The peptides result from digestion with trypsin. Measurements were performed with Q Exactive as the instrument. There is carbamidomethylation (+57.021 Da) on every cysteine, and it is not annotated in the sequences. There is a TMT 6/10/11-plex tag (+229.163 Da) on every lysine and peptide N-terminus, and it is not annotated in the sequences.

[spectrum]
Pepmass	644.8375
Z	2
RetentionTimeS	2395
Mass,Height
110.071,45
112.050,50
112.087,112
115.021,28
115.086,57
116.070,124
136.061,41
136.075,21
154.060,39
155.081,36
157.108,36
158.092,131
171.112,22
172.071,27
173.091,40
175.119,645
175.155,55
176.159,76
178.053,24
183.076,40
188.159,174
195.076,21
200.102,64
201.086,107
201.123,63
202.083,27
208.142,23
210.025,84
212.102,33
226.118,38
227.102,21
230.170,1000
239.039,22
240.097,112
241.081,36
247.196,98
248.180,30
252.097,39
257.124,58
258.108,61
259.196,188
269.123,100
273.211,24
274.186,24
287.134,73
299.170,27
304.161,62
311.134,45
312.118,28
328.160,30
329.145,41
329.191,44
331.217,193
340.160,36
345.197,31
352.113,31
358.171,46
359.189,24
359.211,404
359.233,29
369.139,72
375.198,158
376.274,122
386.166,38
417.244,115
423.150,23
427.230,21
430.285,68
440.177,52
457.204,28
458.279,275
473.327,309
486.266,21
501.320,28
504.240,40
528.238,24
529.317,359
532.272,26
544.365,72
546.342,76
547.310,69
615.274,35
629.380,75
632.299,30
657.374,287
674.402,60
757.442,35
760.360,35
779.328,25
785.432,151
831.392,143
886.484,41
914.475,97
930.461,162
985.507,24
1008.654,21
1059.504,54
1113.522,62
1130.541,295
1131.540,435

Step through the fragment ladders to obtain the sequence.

The neutral mass is 1287.660 Da for the 2+ precursor at m/z 644.8375.

y series, read from the C-terminus, beginning at water plus a proton (19.018):
y1 175.119: +156.101 = R
y2 304.161: +129.042 = E
y3 375.198: +71.037 = A
y4 504.240: +129.042 = E
y5 632.299: +128.059 = Q
y6 760.360: +128.061 = Q
y7 831.392: +71.032 = A
y8 930.461: +99.069 = V
Gap from the last y ion to MH+: 358.21 = a gap consistent with E, after taking off the terminal +229.16

b series, N-terminal residue first, counted from a proton (1.007):
b1 359.211: +358.204 = a gap consistent with E, after taking off the terminal +229.16
b2 458.279: +99.068 = V
b3 529.317: +71.038 = A
b4 657.374: +128.057 = Q
b5 785.432: +128.058 = Q
b6 914.475: +129.043 = E
b7 985.507: +71.032 = A
End of the b ladder to MH+ - H2O: 285.15 = tentatively E + R, or V + W, order unknown

What the steps support is {358.204}VAQQEAER; they leave the rest open.

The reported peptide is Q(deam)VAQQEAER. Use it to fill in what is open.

(tmt)-Q(deam) accounts for the 358.204 gap (calc. 358.206).
The whole peptide comes to 1287.662 Da, against 1287.660 measured.

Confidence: 99%
Assignments: 112.09 (Imm-R-NH3), 157.11 (y1-H2O+), 158.09 (y1-NH3+), 175.12 (y1+), 230.17 (intact tag), 287.13 (y2-NH3+), 299.17 (int VAQ), 304.16 (y2+), 311.13 (int QEA-H2O), 328.16 (int AQQ), 329.15 (int QEA), 331.22 (a1+), 358.17 (y3-NH3+), 359.21 (b1+), 375.20 (y3+), 386.17 (int QQE), 427.23 (int VAQQ), 430.29 (a2+), 457.20 (int AQQE), 458.28 (b2+), 501.32 (a3+), 504.24 (y4+), 529.32 (b3+), 615.27 (y5-NH3+), 629.38 (a4+), 632.30 (y5+), 657.37 (b4+), 757.44 (a5+), 760.36 (y6+), 785.43 (b5+), 831.39 (y7+), 886.48 (a6+), 914.48 (b6+), 930.46 (y8+), 985.51 (b7+)